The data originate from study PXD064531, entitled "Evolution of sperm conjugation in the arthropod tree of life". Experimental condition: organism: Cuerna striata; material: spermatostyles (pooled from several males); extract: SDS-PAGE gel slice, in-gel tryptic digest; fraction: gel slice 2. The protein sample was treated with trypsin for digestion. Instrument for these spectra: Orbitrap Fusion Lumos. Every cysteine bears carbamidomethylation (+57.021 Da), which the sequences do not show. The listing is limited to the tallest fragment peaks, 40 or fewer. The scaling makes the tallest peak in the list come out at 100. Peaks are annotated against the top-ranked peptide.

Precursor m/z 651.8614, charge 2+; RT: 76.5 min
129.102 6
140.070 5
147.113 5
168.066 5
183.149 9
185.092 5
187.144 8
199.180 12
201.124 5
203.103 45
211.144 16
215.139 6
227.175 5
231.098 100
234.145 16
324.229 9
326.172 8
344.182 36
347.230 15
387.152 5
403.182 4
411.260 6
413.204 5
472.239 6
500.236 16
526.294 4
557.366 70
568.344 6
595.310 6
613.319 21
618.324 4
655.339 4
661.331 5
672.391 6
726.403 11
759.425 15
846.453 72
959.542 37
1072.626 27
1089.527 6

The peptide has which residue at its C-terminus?
It is lysine (K).

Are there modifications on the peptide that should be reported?
No, none.

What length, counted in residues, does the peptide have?
12 amino acid residues.

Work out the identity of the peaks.
147.113 y1 +K; 234.145 y2 +S; 347.230 y3 +I; 557.366 y5 +PL; 672.391 y6 +D; 759.425 y7 +S; 846.453 y8 +S; 959.542 y9 +L; 1072.626 y10 +L; 231.098 b2 +TE; 344.182 b3 +L; 129.102 y1-18; 326.172 b3-18; 613.319 b6-18; 203.103 a2; 183.149 int(PL-28); 199.180 int(LL-28); 201.124 int(LS); 211.144 int(PL); 227.175 int(LL); 324.229 int(PLI); 387.152 int(SSDP); 403.182 int(LSSD); 411.260 int(PLIS); 413.204 int(SDPL)

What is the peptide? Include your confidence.
TELLSSDPLISK, 0.99

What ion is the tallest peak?
Assignment for m/z 231.098: b2, i.e. the first 2 residues (TE), charge 1+.